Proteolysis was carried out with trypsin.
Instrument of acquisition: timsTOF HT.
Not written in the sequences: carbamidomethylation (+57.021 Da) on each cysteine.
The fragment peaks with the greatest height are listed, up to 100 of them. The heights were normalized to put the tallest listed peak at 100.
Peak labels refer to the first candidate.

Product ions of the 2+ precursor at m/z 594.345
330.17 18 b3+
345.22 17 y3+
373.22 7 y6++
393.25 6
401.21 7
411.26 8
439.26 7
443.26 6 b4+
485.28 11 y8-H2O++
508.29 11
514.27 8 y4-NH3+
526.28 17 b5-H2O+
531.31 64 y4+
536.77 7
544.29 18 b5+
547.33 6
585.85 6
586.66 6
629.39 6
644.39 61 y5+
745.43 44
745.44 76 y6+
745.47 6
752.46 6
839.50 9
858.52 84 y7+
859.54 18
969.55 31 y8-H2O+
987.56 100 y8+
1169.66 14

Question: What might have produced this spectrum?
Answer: SLELTLWGLR
ID confidence: confident, 99%

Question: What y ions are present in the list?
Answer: y3, y4, y5, y6, y7 and y8.

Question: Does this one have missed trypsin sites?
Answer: No site was missed.

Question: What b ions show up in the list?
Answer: b3, b4 and b5.